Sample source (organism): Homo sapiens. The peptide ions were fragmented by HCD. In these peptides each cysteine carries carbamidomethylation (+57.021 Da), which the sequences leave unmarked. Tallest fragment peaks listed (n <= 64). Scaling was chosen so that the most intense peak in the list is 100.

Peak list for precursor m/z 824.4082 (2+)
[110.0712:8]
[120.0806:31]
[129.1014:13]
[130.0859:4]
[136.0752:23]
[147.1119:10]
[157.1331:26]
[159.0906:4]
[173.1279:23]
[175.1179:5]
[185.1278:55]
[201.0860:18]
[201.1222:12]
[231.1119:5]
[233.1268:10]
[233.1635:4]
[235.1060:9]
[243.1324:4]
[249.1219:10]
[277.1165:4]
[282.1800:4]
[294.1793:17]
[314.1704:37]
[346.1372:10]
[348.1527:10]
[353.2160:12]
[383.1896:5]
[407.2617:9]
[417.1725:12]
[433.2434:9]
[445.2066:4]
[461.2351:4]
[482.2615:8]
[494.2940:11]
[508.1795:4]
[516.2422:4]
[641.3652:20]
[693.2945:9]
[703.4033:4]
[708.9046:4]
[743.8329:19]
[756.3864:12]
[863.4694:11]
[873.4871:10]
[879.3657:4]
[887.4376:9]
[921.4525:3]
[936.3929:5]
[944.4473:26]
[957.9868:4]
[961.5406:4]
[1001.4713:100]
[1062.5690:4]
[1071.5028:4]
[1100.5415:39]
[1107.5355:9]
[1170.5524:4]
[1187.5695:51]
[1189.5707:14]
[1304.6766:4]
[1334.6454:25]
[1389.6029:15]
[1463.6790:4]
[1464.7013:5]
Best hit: IAEFSVGGMDFSLFK
Confidence: 99%
Mods: none | Matched intensity: 70% | From protein: UDP-glucose:glycoprotein glucosyltransferase 1 (UGGT1, Q9NYU2) | Precursor neutral mass: 1646.802 Da
Fragment ions:
mz,ion
120.0806,immonium F
129.1014,y1-H2O
130.0859,y1-NH3
147.1119,y1
157.1331,a2
173.1279,int. SL-CO
185.1278,b2
201.0860,int. AE
201.1222,int. SL
235.1060,int. FS
249.1219,int. EF-CO
277.1165,int. EF
294.1793,y2
314.1704,b3
348.1527,int. AEF
407.2617,y3
433.2434,a4
461.2351,b4
494.2940,y4
641.3652,y5
756.3864,y6
887.4376,y7
944.4473,y8
1001.4713,y9
1100.5415,y10
1170.5524,y11-NH3
1187.5695,y11
1334.6454,y12
1463.6790,y13